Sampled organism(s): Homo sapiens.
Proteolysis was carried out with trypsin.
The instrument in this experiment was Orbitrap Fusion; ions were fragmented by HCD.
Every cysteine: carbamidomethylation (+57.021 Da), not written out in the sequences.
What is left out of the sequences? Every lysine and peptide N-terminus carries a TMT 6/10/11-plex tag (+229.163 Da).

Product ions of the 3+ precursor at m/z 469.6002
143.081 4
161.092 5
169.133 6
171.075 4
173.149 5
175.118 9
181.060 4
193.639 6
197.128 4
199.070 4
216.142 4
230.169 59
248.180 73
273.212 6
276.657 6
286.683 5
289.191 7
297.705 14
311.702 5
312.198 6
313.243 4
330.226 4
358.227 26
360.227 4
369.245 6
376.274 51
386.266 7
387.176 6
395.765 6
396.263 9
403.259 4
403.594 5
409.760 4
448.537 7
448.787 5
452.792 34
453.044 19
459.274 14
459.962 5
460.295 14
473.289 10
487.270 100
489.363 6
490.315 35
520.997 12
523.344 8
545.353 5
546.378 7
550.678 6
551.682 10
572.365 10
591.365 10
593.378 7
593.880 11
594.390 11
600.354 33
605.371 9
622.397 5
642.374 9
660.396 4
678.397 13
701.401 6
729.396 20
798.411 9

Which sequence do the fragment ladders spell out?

A neutral mass of 1405.779 Da follows from the precursor at m/z 469.6002 with charge 3+.

Stepping through the y ions from the C-terminus, beginning from water plus a proton (19.018):
y1 376.274: +357.256 = K(+229.16)
y2 490.315: +114.041 = N
y3 591.365: +101.050 = T
y4 678.397: +87.032 = S
From the final y ion to the full peptide (MH+): 728.39 = a stretch that the mass alone does not identify

b series from the N-terminal end, starting value H+ (1.007):
b1 358.227: +357.220 = Q with the terminal +229.16
b2 487.270: +129.043 = E
b3 600.354: +113.084 = L/I
b4 729.396: +129.042 = E

QEIESTNK is the matched peptide, and its calculated mass is 1405.782 Da. The steps do not tell L from I, so the letters chosen there are not shown by the ladders.

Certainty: 0.99
Fragment assignments: intact tag at 230.169, b1 at 358.227, y1 at 376.274, a2 at 459.274, y2-NH3 at 473.289, b2 at 487.270, y2 at 490.315, y3 at 591.365, b3 at 600.354, y4 at 678.397, a4 at 701.401, b4 at 729.396, b5-H2O at 798.411